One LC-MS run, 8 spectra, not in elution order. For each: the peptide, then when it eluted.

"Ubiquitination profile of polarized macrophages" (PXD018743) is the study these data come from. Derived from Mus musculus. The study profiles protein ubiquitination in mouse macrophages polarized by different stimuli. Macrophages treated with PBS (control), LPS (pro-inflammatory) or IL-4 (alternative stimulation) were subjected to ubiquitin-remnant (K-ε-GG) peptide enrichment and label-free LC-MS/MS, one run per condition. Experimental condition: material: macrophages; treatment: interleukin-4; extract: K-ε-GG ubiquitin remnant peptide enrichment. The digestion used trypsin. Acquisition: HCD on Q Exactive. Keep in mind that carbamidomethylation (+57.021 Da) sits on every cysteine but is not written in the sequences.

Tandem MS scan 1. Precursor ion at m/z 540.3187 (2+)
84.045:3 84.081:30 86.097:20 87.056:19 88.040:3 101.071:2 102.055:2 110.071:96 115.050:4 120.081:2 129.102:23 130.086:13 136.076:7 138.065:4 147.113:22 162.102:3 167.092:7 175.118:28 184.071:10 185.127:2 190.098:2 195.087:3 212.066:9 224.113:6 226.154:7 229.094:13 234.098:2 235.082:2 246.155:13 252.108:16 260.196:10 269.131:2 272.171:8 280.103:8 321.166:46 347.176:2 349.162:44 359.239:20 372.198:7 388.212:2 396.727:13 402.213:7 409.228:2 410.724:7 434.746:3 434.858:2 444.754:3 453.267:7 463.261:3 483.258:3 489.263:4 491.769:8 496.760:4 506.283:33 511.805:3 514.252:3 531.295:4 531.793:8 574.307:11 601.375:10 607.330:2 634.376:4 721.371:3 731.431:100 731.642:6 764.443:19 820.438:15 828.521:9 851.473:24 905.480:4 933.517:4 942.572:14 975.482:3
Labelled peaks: 110.071 imm H, 84.081 imm K-NH3, 129.102 y1-H2O+, 147.113 y1+, 86.097 imm L/I, 87.056 imm N, 252.108 b2+, 820.438 b6+, 942.572 y7+, 130.086 y1-NH3+, 260.196 y2+, 828.521 y6+, 402.213 b6-NH3++, 410.724 b6++, 224.113 a2+, 933.517 b7+, 721.371 b5+, 607.330 b4+, 347.176 b3-H2O+, 235.082 b2-NH3+, 234.098 b2-H2O+
First choice: HNLK(gg)NVIK 0.99
RT (min): 24.7

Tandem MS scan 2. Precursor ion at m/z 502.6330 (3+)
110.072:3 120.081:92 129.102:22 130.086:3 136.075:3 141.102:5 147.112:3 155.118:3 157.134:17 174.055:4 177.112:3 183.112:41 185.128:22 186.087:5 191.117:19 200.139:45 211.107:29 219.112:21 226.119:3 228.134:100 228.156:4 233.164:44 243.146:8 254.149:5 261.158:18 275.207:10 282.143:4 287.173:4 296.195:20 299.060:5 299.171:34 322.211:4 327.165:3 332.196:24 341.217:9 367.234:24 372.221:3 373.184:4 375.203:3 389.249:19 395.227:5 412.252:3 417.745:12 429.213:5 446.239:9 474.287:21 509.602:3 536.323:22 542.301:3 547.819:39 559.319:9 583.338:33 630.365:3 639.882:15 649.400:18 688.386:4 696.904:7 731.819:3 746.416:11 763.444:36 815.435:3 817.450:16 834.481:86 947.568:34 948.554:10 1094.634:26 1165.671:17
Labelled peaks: 228.134 b3+, 120.081 imm F, 200.139 a3+, 547.819 y9++, 947.568 y8+, 299.171 int(GGIA), 583.338 y10++, 1094.634 y9+, 332.196 int(IAF), 185.128 int(IA), 474.287 y8++, 219.112 int(AF), 191.117 int(AF-CO), 261.158 y1+, 1165.671 y10+, 157.134 int(IA-CO), 639.882 y11++, 559.319 b6+, 341.217 b4+, 243.146 y1-H2O+, 696.904 y13++, 688.386 y13-NH3++, 412.252 b5+
First choice: LGGIAFVAIKGAFK(gg) 0.90
RT (min): 84.7

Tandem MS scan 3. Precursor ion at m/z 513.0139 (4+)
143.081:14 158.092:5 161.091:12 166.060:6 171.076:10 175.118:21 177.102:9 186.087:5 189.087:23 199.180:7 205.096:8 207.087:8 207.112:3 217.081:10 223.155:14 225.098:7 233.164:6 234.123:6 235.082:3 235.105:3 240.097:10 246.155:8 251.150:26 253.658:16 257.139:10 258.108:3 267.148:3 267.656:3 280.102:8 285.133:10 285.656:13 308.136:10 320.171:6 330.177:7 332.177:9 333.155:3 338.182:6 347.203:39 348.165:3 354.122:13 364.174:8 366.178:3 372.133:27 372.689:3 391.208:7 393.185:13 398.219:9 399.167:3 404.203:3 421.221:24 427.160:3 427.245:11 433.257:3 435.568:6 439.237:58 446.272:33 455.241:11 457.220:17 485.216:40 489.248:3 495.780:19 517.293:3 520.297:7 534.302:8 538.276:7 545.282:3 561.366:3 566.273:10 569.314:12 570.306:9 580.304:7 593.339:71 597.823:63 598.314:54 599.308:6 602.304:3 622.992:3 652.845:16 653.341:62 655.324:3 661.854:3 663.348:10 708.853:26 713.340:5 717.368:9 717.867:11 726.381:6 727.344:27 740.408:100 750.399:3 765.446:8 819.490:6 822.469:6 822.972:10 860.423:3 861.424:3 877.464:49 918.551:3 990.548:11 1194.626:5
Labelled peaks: 740.408 y6+, 593.339 y5+, 597.823 y10++, 653.341 y11-NH3++, 439.237 y7++, 877.464 y7+, 485.216 b4+, 347.203 y3+, 446.272 y4+, 372.133 b3+, 727.344 b6+, 251.150 int(HL), 421.221 b4-CH4SO+, 175.118 y1+, 495.780 y8++, 457.220 a4+, 652.845 y11-H2O++, 223.155 int(HL-CO), 354.122 b3-H2O+, 569.314 y9++, 455.241 int(GFLH), 990.548 y8+, 717.867 y12-NH3++, 285.133 int(HF), 240.097 int(EQ-H2O), 308.136 b3-CH4SO+, 257.139 int(HF-CO), 663.348 b6-CH4SO+, 171.076 b2-CH4SO+, 717.368 y12-H2O++, 398.219 int(FLH), 177.102 int(GF-CO), 364.174 b6++, 205.096 int(GF), 246.155 y2+, 534.302 b5-CH4SO+, 207.087 int(SH-H2O), 330.177 y3-NH3+, 225.098 int(SH), 320.171 int(SHL-H2O), 338.182 int(SHL), 726.381 y12++, 186.087 int(QG), 158.092 y1-NH3+, 1194.626 y10+, 333.155 int(QGF), 655.324 b11++, 661.854 y11++, 258.108 int(EQ), 545.282 int(FLHF)
First choice: M(ox)SHLLEQGFLHFFVTAR 0.99
RT (min): 77.2

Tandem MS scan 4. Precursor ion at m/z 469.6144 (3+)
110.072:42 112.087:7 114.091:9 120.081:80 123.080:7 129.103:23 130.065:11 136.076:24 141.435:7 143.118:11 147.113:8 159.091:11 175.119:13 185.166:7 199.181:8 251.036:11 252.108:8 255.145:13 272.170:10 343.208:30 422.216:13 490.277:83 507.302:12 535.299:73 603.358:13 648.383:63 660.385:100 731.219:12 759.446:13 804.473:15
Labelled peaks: 660.385 y6+, 490.277 y4+, 120.081 imm F, 535.299 b5+, 648.383 b6+, 110.072 imm H, 343.208 y3+, 804.473 b8+, 175.119 y1+, 422.216 b4+, 759.446 y7+, 255.145 y2-NH3+, 603.358 y5+, 507.302 a5+, 272.170 y2+, 252.108 b2+, 112.087 imm R-NH3
First choice: HNLGLLVGLFAPR 0.99
RT (min): 77.9

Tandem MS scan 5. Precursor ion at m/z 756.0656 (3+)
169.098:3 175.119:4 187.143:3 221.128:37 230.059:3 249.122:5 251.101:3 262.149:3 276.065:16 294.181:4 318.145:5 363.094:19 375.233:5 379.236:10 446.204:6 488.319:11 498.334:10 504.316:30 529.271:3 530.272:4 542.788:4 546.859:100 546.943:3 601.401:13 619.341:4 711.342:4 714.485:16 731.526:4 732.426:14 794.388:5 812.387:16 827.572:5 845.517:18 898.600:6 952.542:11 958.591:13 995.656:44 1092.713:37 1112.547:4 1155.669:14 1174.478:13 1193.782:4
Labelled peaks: 546.859 y10++, 995.656 y9+, 1092.713 y10+, 363.094 b3+, 276.065 b2+, 714.485 y6+, 601.401 y5+, 1174.478 b11+, 488.319 y4+, 952.542 y18++, 498.334 y9++, 898.600 y8+, 827.572 y7+, 375.233 y3+, 175.119 y1+, 169.098 int(PA), 262.149 y2+
First choice: CDSPGEK(gg)GGATPPALLLLLSR 0.99
RT (min): 79.3

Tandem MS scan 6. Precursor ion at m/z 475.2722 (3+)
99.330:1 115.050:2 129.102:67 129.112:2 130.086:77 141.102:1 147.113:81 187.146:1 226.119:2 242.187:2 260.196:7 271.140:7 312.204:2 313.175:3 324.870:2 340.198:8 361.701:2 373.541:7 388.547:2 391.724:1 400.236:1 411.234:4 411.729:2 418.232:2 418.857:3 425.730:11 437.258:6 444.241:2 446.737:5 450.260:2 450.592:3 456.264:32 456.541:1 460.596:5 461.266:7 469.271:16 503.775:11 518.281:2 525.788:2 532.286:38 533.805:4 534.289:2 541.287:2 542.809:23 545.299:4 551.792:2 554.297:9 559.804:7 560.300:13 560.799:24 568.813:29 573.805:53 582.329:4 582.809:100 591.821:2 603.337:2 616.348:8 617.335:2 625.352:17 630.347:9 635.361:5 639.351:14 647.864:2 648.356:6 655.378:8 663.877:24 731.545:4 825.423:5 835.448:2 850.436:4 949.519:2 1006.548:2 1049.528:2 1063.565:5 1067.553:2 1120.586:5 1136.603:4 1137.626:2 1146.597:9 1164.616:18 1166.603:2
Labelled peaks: 582.809 b10++, 147.113 y1+, 130.086 y1-NH3+, 129.102 y1-H2O+, 573.805 b10-H2O++, 532.286 b9++, 663.877 y11++, 542.809 y10++, 1164.616 b10+, 469.271 precursor-H2O+++, 639.351 b11++, 425.730 b6++, 503.775 b8++, 1146.597 b10-H2O+, 630.347 b11-H2O++, 340.198 b2+, 260.196 y2+, 1063.565 b9+, 533.805 y10-H2O++, 313.175 b4++, 129.112 imm R, 949.519 b7+, 361.701 b5++, 242.187 y2-H2O+, 115.050 int(GG), 226.119 b3-H2O++, 312.204 a2+, 1006.548 b8+, 400.236 y8++, 391.724 y8-NH3++
First choice: PK(gg)ERPQVGGTIK 0.99
RT (min): 22.7

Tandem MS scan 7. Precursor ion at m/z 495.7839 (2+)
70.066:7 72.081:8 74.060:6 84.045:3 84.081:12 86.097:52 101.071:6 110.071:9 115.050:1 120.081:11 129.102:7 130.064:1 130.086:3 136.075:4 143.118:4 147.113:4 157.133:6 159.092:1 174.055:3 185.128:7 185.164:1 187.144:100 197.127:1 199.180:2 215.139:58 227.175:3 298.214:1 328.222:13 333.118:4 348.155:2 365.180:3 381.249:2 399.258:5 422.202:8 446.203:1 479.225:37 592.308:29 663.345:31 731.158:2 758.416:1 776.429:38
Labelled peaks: 187.144 a2+, 215.139 b2+, 86.097 imm L/I, 776.429 y7+, 479.225 y4+, 663.345 y6+, 592.308 y5+, 328.222 b3+, 84.081 imm K-NH3, 422.202 y3+, 185.128 int(LA), 129.102 y1-H2O+, 74.060 a1+, 157.133 int(LA-CO), 399.258 b4+, 147.113 y1+, 333.118 int(GGW(diox)), 365.180 y2+, 227.175 int(LL), 130.086 y1-NH3+, 348.155 y2-NH3+, 381.249 b4-H2O+, 199.180 int(LL-CO), 159.092 imm W, 446.203 int(IGGW(diox)), 298.214 int(LLA), 197.127 b2-H2O+, 115.050 int(GG)
First choice: TLLAIGGW(diox)K 0.90
RT (min): 63.1

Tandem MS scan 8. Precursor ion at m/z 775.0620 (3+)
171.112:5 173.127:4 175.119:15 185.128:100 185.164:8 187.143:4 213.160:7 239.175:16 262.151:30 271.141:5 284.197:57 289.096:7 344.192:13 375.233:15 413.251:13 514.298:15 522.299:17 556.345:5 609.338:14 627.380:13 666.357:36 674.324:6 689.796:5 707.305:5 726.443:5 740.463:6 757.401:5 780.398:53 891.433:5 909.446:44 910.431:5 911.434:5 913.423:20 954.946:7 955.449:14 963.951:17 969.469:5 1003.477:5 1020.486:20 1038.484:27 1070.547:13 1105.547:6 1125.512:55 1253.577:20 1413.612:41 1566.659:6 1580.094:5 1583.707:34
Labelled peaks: 185.128 b2+, 284.197 b3+, 1125.512 y10+, 780.398 y7+, 909.446 y8+, 1413.612 y12+, 666.357 y6+, 1583.707 y14+, 262.151 y2+, 1038.484 y9+, 1253.577 y11+, 1020.486 y17++, 913.423 y15++, 963.951 y16++, 522.299 y4+, 514.298 int(LTK(gg)G), 175.119 y1+, 375.233 y3+, 609.338 y5+, 955.449 y16-NH3++, 344.192 int(TK(gg)), 413.251 int(K(gg)GI), 185.164 int(VL-CO), 213.160 int(VL), 289.096 int(CQ), 954.946 y16-H2O++, 1105.547 y19++, 740.463 b6+, 891.433 y8-H2O+, 556.345 int(VLTK(gg)), 171.112 int(AV), 707.305 y12++
First choice: IAVLTK(gg)GICQSEENGSFLSR 0.99
RT (min): 58.8